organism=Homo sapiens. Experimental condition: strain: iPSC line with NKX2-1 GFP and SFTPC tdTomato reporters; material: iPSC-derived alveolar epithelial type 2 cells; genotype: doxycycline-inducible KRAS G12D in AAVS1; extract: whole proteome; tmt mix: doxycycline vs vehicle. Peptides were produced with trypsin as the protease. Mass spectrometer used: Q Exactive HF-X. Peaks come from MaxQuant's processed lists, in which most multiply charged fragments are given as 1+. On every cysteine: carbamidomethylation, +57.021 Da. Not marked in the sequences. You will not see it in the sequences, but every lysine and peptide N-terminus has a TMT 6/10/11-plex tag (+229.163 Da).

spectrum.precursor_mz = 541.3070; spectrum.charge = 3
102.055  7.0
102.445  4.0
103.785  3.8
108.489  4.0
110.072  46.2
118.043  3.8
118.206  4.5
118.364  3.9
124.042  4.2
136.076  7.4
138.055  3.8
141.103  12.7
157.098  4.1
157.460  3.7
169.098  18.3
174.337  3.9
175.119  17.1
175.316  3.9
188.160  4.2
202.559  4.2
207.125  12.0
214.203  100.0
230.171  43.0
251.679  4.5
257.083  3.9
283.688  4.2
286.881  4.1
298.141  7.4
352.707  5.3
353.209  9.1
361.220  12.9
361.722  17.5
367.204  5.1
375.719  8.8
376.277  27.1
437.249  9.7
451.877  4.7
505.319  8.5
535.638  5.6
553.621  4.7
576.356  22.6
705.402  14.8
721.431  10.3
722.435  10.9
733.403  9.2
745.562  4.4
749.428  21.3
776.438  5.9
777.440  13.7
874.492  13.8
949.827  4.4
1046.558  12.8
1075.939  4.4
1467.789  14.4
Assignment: REPHPAEAEK
ID confidence: 0.99
Elemental formula: C65[13C]8H118N18[15N]2O21 | Calculated monoisotopic mass: 1620.8989 Da | Precursor error: +0.1 ppm | Intensity explained: 39% | Protein match: Myelin expression factor 2 (MYEF2, Q9P2K5) | Residues: 31-40 | Protein's organism: Homo sapiens
Peak assignments: imm E at 102.055, imm H at 110.072, intact tag at 230.171, int PAE at 298.141, y_1 at 376.277, y_6++ at 437.249, y_2 at 505.319, prec-NH3+++ at 535.638, y_3 at 576.356, y_4 at 705.402, a_4 at 721.431, b_4 at 749.428, y_5 at 776.438, b_7 at 1046.558